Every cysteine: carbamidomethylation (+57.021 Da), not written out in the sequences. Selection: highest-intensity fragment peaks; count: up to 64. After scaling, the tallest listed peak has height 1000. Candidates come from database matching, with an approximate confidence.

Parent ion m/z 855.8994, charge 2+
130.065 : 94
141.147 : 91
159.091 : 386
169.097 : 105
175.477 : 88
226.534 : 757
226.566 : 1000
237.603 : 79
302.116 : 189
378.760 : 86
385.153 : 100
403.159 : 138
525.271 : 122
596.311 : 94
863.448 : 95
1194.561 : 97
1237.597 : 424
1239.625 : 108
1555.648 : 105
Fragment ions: 525.271 y5, 596.311 y6 +A, 1237.597 y11, 302.116 b2 +WD, 403.159 b3 +T, 385.153 b3-H2O, 159.091 immonium W
Putative peptide: WDTAPATWWASSGFK, probability 90%
Modified residues: none
Formula: C82H107N19O22
Bond coverage: 5 of 14
Source protein: SGNH hydrolase-type esterase domain-containing protein (FOMPIDRAFT_1157607, S8EH10)
Position in protein: 48-62
Observed mass: 1709.784 Da

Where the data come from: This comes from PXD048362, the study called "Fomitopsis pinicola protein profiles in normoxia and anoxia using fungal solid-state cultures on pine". Sample from Fomitopsis pinicola. Proteins run briefly into SDS-PAGE, excised as a single band, trypsin digested; peptides analysed by LC-MS/MS on an Orbitrap (Q-Exactive HF / Exploris 480). Peptides were produced with trypsin as the protease. Data were collected on Orbitrap Exploris 480.